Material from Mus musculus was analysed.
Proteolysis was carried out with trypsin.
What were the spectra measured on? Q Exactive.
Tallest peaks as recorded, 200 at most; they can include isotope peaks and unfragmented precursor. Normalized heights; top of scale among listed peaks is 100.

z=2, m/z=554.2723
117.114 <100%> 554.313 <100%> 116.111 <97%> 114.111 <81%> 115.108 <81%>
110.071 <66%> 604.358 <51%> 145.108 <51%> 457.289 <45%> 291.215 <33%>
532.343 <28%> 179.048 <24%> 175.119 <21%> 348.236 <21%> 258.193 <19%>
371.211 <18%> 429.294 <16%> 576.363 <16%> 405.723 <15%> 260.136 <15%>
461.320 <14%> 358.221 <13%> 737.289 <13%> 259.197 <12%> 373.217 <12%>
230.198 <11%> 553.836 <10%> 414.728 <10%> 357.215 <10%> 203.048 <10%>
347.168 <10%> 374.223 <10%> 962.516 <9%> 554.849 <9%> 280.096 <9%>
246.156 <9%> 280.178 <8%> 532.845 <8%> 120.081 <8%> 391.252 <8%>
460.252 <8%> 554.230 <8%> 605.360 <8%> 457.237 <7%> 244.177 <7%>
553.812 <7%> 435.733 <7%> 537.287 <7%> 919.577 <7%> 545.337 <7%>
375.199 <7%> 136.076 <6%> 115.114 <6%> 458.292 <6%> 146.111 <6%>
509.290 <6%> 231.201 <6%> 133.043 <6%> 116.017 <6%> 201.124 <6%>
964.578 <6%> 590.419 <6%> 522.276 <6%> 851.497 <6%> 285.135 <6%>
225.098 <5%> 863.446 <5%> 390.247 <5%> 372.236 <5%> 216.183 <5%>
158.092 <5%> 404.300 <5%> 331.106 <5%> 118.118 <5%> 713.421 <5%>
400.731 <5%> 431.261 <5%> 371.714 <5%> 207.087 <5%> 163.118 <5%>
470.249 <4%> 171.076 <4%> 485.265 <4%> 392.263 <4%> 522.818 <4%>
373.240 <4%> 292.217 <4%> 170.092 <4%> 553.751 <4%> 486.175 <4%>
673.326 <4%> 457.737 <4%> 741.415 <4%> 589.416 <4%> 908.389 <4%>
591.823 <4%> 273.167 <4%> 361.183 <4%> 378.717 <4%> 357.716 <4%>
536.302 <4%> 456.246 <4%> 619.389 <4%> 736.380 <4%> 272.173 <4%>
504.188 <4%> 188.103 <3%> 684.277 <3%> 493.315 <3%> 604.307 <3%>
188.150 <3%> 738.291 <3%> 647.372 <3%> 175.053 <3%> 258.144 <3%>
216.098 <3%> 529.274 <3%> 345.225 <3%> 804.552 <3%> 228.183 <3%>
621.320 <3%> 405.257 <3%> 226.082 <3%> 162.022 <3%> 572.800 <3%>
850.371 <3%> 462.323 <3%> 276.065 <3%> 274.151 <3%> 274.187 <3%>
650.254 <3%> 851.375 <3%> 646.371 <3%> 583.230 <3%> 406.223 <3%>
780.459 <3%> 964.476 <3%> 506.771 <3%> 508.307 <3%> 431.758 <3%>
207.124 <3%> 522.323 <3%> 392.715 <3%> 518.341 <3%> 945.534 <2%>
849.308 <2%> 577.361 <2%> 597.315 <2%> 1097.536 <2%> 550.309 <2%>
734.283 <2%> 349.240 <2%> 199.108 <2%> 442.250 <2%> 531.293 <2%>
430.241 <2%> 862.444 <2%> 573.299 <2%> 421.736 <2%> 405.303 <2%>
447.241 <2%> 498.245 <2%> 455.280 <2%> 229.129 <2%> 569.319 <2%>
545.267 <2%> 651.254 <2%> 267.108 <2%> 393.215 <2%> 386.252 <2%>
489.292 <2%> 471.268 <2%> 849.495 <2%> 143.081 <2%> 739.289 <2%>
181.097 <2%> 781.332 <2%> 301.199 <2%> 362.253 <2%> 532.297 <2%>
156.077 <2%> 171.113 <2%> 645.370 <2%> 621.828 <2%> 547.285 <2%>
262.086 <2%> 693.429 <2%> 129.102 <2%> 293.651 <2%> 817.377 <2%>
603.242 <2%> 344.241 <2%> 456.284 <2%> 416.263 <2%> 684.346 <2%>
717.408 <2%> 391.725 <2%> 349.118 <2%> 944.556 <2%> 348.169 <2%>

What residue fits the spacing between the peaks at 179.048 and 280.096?
Spacing 101.048 -> threonine (T), residue mass 101.048.

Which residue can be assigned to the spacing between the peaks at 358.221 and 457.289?
Gap 99.068: valine (V), residue mass 99.068.

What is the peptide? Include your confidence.
[iTRAQ4plex]-VGGVFHSTC[Carbamidomethyl] (firm)

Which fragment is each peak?
imm. H at 110.07, reporter at 114.11, reporter at 115.11, reporter at 115.11, reporter at 116.11, reporter at 117.11, reporter+i at 118.12, imm. F at 120.08, imm. C(cam) at 133.04, intact tag at 145.11, intact tag+i at 146.11, y1 at 179.05, a1 at 216.18, b1 at 244.18, y2-H2O at 262.09, y2 at 280.10, b2 at 301.20, y3-H2O at 349.12, b3 at 358.22, b6^2 at 371.21, b6^2+i at 371.71, b7-H2O^2 at 405.72, b7-H2O^2+i at 406.22, b7^2 at 414.73, a4 at 429.29, b8-H2O^2 at 456.25, b4 at 457.29, b4+i at 458.29, y4-H2O at 486.18, y4 at 504.19, precursor-H2O^2 at 545.27, a5 at 576.36, a5+i at 577.36, b5 at 604.36, b5+i at 605.36, a6 at 713.42, b6 at 741.42

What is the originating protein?
Mth938 domain-containing protein (Aamdc, Q8R0P4), residues 114 to 122.

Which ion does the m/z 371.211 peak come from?
The peak at m/z 371.211 belongs to b6^2, i.e. the first 6 residues (VGGVFH), charge 2+.

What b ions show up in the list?
b1, b2, b3, b4, b5, b6 and b7.